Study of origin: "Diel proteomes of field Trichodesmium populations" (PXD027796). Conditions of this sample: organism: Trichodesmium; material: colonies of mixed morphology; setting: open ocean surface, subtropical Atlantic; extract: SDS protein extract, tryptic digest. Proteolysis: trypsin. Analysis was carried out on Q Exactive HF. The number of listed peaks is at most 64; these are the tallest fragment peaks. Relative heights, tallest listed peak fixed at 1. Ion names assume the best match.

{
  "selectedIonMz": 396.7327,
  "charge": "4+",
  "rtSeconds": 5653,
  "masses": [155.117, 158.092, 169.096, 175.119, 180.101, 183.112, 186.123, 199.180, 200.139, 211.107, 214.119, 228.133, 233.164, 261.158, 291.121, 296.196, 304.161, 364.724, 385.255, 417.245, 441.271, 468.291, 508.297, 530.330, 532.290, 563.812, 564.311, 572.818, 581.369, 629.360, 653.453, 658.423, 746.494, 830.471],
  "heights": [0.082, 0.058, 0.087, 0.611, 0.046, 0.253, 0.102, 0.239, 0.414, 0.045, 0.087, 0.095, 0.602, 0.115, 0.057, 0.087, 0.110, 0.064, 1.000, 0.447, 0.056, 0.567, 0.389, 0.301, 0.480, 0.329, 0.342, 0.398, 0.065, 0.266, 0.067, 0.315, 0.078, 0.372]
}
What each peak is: y1 +R (175.119), y2 +E (304.161), y3 +I (417.245), y4 +L (530.330), y5 +K (658.423), y7 +GD (830.471), y9++ +GK (508.297), y10++ +E (572.818), y11++ +I (629.360), b2 +VN (214.119), y1-NH3 (158.092), y10-H2O++ (563.812), y10-NH3++ (564.311), a2 (186.123), int(NL-CO) (200.139), int(NL) (228.133)
Best candidate: VNLIEGKGDKLIER - very high
Chemical formula: C69H122N20O22
Theoretical neutral mass: 1582.9043 Da
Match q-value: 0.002
Observed mass: 1582.902 Da
Residues whose order the peaks leave open: V1-N2, G6-K7, G8-D9